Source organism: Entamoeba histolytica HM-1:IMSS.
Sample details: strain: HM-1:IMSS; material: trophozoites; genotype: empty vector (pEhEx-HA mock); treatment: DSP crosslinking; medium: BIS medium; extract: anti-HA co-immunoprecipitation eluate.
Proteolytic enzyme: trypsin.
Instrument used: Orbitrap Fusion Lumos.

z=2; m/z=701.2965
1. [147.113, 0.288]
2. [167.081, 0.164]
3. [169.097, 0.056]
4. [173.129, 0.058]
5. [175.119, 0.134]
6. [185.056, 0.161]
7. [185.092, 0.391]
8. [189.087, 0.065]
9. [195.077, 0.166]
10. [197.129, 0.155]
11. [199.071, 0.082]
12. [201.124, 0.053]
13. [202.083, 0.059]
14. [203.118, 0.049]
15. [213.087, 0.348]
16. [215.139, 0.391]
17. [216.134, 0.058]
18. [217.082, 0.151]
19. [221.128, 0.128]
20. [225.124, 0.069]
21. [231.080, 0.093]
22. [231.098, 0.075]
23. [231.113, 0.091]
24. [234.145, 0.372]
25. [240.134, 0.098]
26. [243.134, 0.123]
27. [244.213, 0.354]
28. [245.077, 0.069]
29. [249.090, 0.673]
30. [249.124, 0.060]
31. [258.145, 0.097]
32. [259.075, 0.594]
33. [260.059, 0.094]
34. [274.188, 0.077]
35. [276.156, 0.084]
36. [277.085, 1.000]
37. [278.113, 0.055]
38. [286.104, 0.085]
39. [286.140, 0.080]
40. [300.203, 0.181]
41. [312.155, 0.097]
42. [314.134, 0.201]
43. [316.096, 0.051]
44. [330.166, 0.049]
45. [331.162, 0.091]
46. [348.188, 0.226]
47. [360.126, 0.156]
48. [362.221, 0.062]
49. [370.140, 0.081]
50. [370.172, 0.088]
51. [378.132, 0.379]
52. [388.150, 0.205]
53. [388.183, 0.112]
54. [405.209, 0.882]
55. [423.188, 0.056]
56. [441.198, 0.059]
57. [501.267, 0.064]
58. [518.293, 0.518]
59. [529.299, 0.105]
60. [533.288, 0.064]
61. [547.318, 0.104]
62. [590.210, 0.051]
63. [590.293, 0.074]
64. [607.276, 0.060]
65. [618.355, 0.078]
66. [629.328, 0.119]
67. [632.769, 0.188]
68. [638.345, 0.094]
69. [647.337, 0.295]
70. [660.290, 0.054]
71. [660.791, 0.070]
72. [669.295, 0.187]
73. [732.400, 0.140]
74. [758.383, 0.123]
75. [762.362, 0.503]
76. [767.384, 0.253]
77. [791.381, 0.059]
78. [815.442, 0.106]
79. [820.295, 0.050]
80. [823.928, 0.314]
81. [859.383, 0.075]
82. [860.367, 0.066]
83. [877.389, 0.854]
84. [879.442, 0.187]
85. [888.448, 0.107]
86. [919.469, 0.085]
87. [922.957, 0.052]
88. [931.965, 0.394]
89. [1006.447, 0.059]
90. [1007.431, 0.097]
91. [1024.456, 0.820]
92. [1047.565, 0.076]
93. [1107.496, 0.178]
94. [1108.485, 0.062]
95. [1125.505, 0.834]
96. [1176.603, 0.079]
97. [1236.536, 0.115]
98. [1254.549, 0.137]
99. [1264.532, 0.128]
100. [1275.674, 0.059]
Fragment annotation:
y1: 147.113
int(NS): 202.083
b2-CH4SO: 213.087
int(EL-CO): 215.139
y2-H2O: 216.134
int(DE-CO): 217.082
int(TF-CO): 221.128
int(EL-H2O): 225.124
int(ET): 231.098
int(TF-H2O): 231.113
y2: 234.145
int(EL): 243.134
int(DE): 245.077
a2: 249.090
int(TF): 249.124
b2-H2O: 259.075
b2: 277.085
b3-CH4SO: 314.134
y3-NH3: 331.162
y3: 348.188
b3-H2O: 360.126
b3: 378.132
y4-NH3: 388.183
y4: 405.209
y5-NH3: 501.267
y5: 518.293
y6-H2O: 629.328
y6: 647.337
precursor-CH4SO++: 669.295
y7: 762.362
b7-CH4SO: 820.295
y8-H2O: 859.383
y8-NH3: 860.367
y8: 877.389
y9-H2O: 1006.447
y9-NH3: 1007.431
y9: 1024.456
y10-H2O: 1107.496
y10-NH3: 1108.485
y10: 1125.505
y11-H2O: 1236.536
y11: 1254.549
Best match: M[Oxidation]ETFDDELGNSK (very strong, 99%)
Modifications: oxidation on M1
Formula: C57H88N14O25S
Monoisotopic mass: 1400.5766 Da
Mass error: +1.3 ppm
Intensity explained: 64%
Cleavages seen: 11 of 11
Neutral mass: 1400.578 Da
Stretches of unproven order: none